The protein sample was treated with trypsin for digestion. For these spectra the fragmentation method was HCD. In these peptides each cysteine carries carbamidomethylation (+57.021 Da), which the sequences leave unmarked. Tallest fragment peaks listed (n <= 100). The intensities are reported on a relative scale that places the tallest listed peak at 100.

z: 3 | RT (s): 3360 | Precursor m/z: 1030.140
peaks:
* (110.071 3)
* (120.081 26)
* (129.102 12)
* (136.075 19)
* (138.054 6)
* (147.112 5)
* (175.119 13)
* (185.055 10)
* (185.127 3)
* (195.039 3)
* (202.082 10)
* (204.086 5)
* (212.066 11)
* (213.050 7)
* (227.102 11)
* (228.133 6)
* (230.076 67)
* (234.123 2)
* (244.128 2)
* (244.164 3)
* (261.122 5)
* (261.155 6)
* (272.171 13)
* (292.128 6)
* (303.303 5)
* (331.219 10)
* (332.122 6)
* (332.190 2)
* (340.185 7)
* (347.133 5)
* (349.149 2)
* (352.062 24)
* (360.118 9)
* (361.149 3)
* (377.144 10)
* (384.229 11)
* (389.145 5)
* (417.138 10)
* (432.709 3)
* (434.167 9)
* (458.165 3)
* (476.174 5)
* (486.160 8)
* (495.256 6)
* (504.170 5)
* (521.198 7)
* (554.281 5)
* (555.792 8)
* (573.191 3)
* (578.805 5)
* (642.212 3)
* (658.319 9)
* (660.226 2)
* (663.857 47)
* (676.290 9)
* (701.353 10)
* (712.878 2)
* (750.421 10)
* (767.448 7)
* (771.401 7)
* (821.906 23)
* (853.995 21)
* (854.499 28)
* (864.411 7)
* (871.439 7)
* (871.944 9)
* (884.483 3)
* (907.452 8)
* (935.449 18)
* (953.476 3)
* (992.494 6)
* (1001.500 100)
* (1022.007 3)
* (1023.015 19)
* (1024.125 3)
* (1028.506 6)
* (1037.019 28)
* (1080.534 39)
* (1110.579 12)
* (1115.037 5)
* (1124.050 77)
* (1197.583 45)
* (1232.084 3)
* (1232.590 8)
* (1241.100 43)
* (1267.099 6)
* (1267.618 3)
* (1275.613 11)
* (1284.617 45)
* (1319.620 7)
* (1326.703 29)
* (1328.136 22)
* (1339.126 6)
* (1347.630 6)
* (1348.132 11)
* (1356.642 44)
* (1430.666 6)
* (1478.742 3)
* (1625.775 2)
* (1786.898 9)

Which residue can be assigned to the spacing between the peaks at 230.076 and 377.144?
Taking the difference yields 147.068, in agreement with phenylalanine (F), residue mass 147.068.

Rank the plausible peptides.
DNFGSSSFSSAPYVSNDGLGSSSAPPLERR
Posterior probability: 99%

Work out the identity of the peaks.
120.081 = imm F; 136.075 = imm Y; 175.119 = y_1+; 202.082 = a_2+; 212.066 = b_2-H2O+; 213.050 = b_2-NH3+; 228.133 = internal-GLG; 230.076 = b_2+; 261.122 = internal-PY; 292.128 = internal-FGS; 331.219 = y_2+; 340.185 = internal-PLE; 349.149 = a_3+; 360.118 = b_3-NH3+; 377.144 = b_3+; 384.229 = y_6++; 417.138 = b_4-NH3+; 434.167 = b_4+; 504.170 = b_5-NH3+; 521.198 = b_5+; 578.805 = y_11++; 663.857 = y_13++; 676.290 = internal-PYVSND; 750.421 = y_6-NH3+; 767.448 = y_6+; 821.906 = y_16++; 871.439 = y_17++; 871.944 = y_17++ isotope; 992.494 = y_19-H2O++; 1001.500 = y_19++; 1028.506 = y_20-NH3++; 1037.019 = y_20++; 1080.534 = y_21++; 1115.037 = y_22-H2O++; 1124.050 = y_22++; 1197.583 = y_23++; 1232.084 = y_24-H2O++; 1232.590 = y_24-NH3++; 1241.100 = y_24++; 1275.613 = y_25-H2O++; 1284.617 = y_25++; 1319.620 = y_26-NH3++; 1326.703 = y_13+; 1328.136 = y_26++; 1347.630 = y_27-H2O++; 1348.132 = y_27-NH3++; 1356.642 = y_27++; 1625.775 = y_16-NH3+

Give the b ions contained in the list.
b2, b3, b4 and b5.